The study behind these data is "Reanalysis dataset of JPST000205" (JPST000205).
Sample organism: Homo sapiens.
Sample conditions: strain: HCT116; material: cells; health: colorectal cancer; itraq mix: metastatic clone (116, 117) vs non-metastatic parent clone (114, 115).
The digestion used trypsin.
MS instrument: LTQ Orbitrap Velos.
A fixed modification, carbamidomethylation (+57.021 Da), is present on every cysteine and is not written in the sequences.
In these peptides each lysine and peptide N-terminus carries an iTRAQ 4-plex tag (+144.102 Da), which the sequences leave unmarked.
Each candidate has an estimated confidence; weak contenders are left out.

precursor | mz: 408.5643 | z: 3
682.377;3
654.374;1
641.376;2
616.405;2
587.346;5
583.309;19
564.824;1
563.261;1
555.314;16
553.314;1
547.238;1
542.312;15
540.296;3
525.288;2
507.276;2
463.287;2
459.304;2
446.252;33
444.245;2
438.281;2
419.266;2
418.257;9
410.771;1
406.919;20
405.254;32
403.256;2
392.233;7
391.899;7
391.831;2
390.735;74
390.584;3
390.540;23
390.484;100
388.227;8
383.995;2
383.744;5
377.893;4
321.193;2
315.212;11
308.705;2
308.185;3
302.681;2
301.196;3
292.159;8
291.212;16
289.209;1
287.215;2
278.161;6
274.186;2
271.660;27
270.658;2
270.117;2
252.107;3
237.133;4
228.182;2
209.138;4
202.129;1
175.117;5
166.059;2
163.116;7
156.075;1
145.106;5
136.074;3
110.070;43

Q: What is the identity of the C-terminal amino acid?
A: K (lysine).

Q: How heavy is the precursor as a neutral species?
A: 1222.671 Da, calculated as (m/z − 1.00728) × 3.

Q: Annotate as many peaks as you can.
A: {"imm(H)": 110.070, "tag ion": 145.106, "b1+": 202.129, "y3++": 271.660, "y1-NH3+": 274.186, "a2+": 287.215, "y1+": 291.212, "b4++": 292.159, "b2+": 315.212, "y4++": 321.193, "y2-NH3+": 388.227, "y2+": 405.254, "a3+": 418.257, "b3+": 446.252, "y3-NH3+": 525.288, "y3+": 542.312, "a4+": 555.314, "b4+": 583.309, "y4+": 641.376, "b5+": 682.377}

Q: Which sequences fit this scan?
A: GLMHVHNK - fairly high

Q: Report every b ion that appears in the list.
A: b1, b2, b3, b4 and b5.